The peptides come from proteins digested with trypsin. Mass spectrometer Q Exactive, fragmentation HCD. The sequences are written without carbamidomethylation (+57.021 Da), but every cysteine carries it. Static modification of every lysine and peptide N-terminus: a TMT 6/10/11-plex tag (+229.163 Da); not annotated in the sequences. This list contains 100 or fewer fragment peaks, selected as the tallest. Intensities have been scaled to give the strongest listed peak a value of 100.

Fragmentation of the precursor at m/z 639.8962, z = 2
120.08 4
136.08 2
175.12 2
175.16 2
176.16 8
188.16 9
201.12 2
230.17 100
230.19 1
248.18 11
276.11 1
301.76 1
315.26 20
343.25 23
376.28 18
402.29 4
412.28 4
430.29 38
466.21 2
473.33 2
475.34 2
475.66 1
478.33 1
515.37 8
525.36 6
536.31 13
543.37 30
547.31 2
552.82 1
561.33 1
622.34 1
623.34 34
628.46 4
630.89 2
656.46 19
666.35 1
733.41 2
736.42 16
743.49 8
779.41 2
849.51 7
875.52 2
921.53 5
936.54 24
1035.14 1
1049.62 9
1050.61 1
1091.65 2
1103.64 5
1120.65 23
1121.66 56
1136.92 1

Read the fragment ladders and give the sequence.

A neutral mass of 1277.778 Da follows from the precursor at m/z 639.8962 with charge 2+.

y-ion ladder, read starting at the C-terminus, from H2O plus a proton (19.018):
y1 376.28: +357.26 = K(+229.16)
y2 536.31: +160.03 = C(+57.02)
y3 623.34: +87.03 = S
y4 736.42: +113.08 = L/I
y5 849.51: +113.09 = L/I
y6 936.54: +87.03 = S
Last y ion to MH+: 342.25 = L/I with the terminal +229.16

Series: b; read from: N-terminus; start: a proton (1.007):
b1 343.25: +342.24 = L/I with the terminal +229.16
b2 430.29: +87.04 = S
b3 543.37: +113.08 = L/I
b4 656.46: +113.09 = L/I
b5 743.49: +87.03 = S
Last b -> MH+ - H2O (whole peptide): 517.28 = maybe C(+57.02) + K(+229.16); order not shown

The peptide that matches is LSLISCK, with a calculated mass of 1277.778 Da. The mass differences alone cannot distinguish L from I.

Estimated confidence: 99%
Peak identities:
m/z 201.12: SL internal
m/z 230.17: whole tag
m/z 315.26: a1
m/z 343.25: b1
m/z 376.28: y1
m/z 402.29: a2
m/z 412.28: b2-H2O
m/z 430.29: b2
m/z 515.37: a3
m/z 525.36: b3-H2O
m/z 536.31: y2
m/z 543.37: b3
m/z 623.34: y3
m/z 628.46: a4
m/z 630.89: precursor-H2O^2
m/z 656.46: b4
m/z 736.42: y4
m/z 743.49: b5
m/z 849.51: y5
m/z 936.54: y6